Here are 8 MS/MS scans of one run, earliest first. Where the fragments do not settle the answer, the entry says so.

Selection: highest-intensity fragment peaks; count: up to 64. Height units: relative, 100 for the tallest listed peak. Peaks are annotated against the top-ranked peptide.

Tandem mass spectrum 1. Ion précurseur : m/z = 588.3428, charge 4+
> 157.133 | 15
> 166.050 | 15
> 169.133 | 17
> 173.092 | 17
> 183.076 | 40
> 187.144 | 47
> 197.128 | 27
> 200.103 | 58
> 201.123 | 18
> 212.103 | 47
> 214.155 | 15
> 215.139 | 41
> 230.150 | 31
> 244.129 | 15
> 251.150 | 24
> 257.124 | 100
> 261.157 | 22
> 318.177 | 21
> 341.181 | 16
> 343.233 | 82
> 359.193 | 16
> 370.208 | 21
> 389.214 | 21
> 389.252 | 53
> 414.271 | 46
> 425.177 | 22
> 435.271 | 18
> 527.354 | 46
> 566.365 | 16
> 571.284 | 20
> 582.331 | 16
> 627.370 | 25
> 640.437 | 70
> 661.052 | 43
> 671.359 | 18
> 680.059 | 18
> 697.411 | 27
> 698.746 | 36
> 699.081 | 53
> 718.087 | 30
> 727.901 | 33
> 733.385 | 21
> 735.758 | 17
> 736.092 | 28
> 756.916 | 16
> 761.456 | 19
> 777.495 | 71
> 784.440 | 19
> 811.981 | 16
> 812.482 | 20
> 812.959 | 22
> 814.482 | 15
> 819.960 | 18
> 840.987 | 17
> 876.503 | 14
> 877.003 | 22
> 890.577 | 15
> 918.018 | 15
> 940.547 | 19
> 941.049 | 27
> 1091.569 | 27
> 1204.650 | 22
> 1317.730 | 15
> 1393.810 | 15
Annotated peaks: 257.12 (b2), 343.23 (y3), 359.19 (LTGS internal), 370.21 (b3), 389.25 (y7++), 414.27 (y4), 435.27 (ALIH internal), 527.35 (y5), 566.37 (y11++), 627.37 (y18+++), 640.44 (y6), 661.05 (y19+++), 697.41 (y13++), 698.75 (y20+++), 699.08 (y20+++ isotope), 761.46 (y14++), 777.50 (y7), 811.98 (y15++), 812.48 (y15++ isotope), 890.58 (y8), 940.55 (y18++), 941.05 (y18++ isotope), 1393.81 (y13)
Shortlist:
  [Carbamidomethyl]-AQLTGSITKFDGALIHLIAPVK, 0.25
  anything else, 0.75

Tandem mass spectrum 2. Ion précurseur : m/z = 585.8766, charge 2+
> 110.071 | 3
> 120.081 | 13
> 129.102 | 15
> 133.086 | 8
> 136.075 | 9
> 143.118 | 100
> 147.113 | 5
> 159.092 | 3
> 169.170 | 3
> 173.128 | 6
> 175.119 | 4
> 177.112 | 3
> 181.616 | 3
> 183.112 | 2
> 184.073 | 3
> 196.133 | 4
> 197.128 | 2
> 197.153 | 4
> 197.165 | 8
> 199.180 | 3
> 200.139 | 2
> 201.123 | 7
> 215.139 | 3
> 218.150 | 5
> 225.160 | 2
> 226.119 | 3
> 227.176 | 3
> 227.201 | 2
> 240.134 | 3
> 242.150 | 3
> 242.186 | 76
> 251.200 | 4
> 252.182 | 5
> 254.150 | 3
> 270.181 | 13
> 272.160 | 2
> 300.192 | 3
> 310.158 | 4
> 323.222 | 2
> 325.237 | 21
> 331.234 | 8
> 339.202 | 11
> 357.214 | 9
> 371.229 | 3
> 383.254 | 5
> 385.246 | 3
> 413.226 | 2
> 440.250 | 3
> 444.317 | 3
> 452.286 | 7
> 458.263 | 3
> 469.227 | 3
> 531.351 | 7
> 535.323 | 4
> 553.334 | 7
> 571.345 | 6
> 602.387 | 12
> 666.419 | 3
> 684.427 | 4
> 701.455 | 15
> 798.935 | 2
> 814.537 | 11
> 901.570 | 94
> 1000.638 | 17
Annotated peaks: 129.10 (y1-H2O), 143.12 (a1), 147.11 (y1), 199.18 (LL-CO internal), 200.14 (y2-H2O), 201.12 (y2-NH3), 218.15 (y2), 227.18 (LL internal), 242.19 (a2), 254.15 (ASL-H2O internal), 270.18 (b2), 272.16 (ASL internal), 300.19 (VSL internal), 331.23 (y3), 339.20 (b3-H2O), 357.21 (b3), 371.23 (SLVA internal), 385.25 (ASLL internal), 444.32 (y4), 452.29 (b4-H2O), 531.35 (y5), 602.39 (y6), 684.43 (y7-NH3), 701.46 (y7), 814.54 (y8), 901.57 (y9), 1000.64 (y10)
Shortlist:
  [Carbamidomethyl]-IVSLVASLLAK, 0.85
  anything else, 0.15

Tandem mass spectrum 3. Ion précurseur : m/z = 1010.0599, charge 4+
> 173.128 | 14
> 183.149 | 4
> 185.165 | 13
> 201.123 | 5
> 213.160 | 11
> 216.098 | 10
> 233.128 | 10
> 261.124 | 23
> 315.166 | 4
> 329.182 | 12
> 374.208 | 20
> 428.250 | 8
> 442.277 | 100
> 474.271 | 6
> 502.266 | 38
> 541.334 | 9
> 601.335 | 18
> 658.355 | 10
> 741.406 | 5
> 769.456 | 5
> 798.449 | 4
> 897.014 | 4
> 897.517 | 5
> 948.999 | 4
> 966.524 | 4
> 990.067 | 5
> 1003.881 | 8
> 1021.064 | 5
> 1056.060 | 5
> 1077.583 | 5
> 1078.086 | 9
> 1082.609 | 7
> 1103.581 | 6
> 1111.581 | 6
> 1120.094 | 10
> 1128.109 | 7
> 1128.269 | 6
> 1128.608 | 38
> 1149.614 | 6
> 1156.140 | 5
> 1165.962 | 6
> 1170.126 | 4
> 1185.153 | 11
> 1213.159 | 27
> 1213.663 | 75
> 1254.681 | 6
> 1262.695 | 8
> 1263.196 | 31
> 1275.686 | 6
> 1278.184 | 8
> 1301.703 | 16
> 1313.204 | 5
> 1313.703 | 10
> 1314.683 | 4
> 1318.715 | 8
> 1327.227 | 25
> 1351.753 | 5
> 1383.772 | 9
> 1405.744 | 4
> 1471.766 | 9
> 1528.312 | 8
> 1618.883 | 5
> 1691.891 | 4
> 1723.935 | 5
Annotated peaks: 185.17 (a2), 213.16 (b2), 315.17 (VSQ internal), 329.18 (SQL internal), 428.25 (b4), 442.28 (y4), 541.33 (b5), 741.41 (y14++), 769.46 (y7), 897.01 (y17++), 897.52 (y17++ isotope), 990.07 (y19++), 1082.61 (y21++), 1128.27 (y32+++), 1128.61 (y32+++ isotope), 1156.14 (y22++), 1165.96 (y33+++), 1213.16 (b23-NH3++), 1213.66 (b23-NH3++ isotope), 1313.20 (y25++), 1313.70 (y25++ isotope), 1691.89 (y32++)
Shortlist:
  IVSQLISSLDNLKANEFGQSVVVIAATTRPDVLDPGLR via the M+1 peak, 0.90

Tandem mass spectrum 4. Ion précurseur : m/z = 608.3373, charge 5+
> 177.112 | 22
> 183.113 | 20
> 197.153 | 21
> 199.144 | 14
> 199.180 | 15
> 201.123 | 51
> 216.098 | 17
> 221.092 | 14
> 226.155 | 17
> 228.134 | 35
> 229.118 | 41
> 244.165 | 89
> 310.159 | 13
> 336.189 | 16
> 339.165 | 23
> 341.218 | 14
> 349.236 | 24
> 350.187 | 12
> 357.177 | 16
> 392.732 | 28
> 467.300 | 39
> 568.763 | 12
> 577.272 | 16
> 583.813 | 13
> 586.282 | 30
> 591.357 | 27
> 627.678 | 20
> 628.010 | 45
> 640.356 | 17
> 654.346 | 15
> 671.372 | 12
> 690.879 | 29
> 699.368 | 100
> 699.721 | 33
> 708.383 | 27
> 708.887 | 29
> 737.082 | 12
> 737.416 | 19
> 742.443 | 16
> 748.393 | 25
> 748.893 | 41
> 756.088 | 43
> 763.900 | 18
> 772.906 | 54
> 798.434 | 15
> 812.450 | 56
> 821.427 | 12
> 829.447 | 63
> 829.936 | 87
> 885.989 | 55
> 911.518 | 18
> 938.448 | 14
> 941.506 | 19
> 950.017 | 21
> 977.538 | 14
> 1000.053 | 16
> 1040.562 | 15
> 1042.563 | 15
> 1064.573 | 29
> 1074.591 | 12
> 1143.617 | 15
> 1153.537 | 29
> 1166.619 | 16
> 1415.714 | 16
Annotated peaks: 201.12 (a2), 226.16 (y2-H2O), 228.13 (NL internal), 229.12 (b2), 244.17 (y2), 339.17 (EVQ-H2O internal), 341.22 (NLL internal), 350.19 (b6++), 357.18 (EVQ internal), 586.28 (b5), 671.37 (a6), 699.37 (b6), 708.38 (y12++), 708.89 (y12++ isotope), 742.44 (y7), 763.90 (y13-H2O++), 772.91 (y13++), 812.45 (b7), 829.45 (y14++), 885.99 (y15++), 911.52 (b8), 941.51 (y16-NH3++), 950.02 (y16++), 1040.56 (b9), 1042.56 (y9), 1143.62 (y10)
Shortlist:
  LDDKNLLVEVQLLESK[Carbamidomethyl]TYHALSNLPK, 0.70
  anything else, 0.30

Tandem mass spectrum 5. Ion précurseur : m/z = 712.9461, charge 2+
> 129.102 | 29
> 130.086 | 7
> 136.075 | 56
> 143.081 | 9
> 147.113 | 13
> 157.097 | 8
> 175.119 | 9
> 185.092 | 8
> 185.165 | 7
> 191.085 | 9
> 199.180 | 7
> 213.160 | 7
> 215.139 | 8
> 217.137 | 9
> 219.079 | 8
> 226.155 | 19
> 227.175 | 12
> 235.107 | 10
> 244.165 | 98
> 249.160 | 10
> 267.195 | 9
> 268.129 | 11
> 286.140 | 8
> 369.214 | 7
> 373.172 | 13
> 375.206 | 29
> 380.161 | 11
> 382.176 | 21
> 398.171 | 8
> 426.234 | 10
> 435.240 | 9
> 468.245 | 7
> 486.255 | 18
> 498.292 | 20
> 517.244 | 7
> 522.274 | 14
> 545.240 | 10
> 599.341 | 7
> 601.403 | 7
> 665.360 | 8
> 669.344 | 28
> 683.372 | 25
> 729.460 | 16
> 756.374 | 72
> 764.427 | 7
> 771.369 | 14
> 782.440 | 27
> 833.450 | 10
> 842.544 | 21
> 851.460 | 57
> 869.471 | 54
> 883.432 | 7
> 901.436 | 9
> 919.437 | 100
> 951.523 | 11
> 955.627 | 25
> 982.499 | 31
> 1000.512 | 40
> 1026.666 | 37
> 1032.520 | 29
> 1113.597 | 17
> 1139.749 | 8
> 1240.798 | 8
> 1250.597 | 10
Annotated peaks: 157.10 (a2), 175.12 (y1), 185.09 (b2), 268.13 (b3-H2O), 286.14 (b3), 601.40 (y5), 729.46 (y6), 842.54 (y7), 955.63 (y8), 1026.67 (y9), 1139.75 (y10), 1240.80 (y11)
Shortlist:
  SPTIALLQTLLVR, 0.90

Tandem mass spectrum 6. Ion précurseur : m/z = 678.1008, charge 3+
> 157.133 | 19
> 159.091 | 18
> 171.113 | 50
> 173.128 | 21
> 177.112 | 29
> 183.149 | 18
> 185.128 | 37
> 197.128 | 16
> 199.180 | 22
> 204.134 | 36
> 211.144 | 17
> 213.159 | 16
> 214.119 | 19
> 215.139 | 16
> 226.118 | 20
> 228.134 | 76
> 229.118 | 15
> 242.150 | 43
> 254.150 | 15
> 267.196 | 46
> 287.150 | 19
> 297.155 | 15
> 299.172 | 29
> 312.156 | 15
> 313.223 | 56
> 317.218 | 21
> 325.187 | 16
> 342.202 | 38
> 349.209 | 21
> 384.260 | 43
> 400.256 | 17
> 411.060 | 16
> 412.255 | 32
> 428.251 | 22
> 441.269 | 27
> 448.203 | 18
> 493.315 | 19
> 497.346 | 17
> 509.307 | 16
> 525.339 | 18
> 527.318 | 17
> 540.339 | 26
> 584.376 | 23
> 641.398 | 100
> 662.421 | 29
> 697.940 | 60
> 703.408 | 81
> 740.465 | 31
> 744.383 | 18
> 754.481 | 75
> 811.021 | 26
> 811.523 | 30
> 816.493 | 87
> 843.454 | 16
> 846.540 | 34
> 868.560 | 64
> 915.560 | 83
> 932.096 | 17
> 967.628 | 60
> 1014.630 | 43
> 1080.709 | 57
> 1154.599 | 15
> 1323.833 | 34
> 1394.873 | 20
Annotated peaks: no ion series assigned
Shortlist: unidentified

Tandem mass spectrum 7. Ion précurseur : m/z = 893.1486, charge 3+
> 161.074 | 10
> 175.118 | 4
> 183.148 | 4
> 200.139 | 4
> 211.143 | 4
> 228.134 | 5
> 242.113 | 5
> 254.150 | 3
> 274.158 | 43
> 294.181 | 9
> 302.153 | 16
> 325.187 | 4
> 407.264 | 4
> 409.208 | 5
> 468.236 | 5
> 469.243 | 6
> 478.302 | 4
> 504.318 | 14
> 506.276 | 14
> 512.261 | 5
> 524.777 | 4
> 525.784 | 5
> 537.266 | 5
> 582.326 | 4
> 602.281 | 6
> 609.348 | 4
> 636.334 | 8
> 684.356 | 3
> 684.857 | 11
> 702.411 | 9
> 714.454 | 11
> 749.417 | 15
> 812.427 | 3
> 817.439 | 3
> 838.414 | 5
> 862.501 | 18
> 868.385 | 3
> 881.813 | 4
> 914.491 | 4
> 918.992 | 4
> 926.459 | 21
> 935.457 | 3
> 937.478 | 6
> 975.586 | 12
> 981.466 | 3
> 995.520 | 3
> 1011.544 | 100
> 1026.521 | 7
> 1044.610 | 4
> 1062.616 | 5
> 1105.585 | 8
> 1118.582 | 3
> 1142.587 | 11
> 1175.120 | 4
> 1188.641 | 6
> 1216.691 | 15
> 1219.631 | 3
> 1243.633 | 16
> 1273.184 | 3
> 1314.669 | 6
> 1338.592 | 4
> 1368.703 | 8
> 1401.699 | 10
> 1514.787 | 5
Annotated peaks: 161.07 (a1), 175.12 (y1), 183.15 (LP-CO internal), 200.14 (VQ-CO internal), 211.14 (LP internal), 228.13 (VQ internal), 274.16 (a2), 302.15 (b2), 409.21 (PPDV internal), 506.28 (y9++), 537.27 (PPDVQ internal), 636.33 (PPDVQV internal), 702.41 (y6), 817.44 (y7), 838.41 (b7), 914.49 (y8), 937.48 (b8), 1011.54 (y9), 1142.59 (y10), 1188.64 (y22++), 1243.63 (y11), 1314.67 (y12), 1401.70 (y13), 1514.79 (y14)
Shortlist:
  [Carbamidomethyl]-MLPPDVQVILLSATMPPDVLEVSR, 0.65
  M[Carbamidomethyl]LPPDVQVILLSATMPPDVLEVSR, 0.05
  anything else, 0.30
The doubt is over which residue is modified.

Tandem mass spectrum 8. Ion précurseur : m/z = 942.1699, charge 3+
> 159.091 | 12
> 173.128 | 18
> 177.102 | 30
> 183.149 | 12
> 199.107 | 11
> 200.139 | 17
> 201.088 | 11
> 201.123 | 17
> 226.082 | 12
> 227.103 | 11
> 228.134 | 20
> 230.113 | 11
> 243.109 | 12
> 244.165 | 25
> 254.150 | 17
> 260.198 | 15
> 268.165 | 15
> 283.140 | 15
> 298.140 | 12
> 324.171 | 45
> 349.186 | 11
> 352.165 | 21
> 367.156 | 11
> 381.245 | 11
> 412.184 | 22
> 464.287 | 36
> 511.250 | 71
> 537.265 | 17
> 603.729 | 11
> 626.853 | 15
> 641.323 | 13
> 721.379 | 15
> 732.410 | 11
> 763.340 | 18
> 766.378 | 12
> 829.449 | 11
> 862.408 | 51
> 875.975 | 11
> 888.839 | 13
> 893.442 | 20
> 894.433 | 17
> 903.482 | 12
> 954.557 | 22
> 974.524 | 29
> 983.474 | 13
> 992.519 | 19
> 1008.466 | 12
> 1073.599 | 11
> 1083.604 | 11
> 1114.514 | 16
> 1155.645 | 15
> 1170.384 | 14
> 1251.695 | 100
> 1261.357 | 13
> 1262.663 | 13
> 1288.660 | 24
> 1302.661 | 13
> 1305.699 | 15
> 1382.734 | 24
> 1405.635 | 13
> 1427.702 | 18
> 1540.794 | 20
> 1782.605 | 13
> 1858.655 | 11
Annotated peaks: 177.10 (a1), 260.20 (y2), 268.17 (PIG internal), 283.14 (PGQ internal), 298.14 (PAE internal), 324.17 (a2), 352.17 (b2), 412.18 (PGQE internal), 511.25 (PGQEV internal), 763.34 (b6), 862.41 (b7), 954.56 (y8), 1083.60 (y9), 1251.70 (y11), 1382.73 (y12)
Shortlist:
  [Carbamidomethyl]-FFPGQEVPIGLTVMPAEGYLYVVLK, 0.40
  anything else, 0.60

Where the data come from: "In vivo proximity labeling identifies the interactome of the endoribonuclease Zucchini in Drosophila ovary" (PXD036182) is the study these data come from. Sample from Drosophila melanogaster. Sample conditions: material: ovary; genotype: transgenic Zucchini-TurboID; treatment: bait: Zucchini-TurboID; extract: streptavidin-enriched biotinylated peptides. The peptides come from proteins digested with trypsin. Data were collected with HCD fragmentation on Orbitrap Eclipse.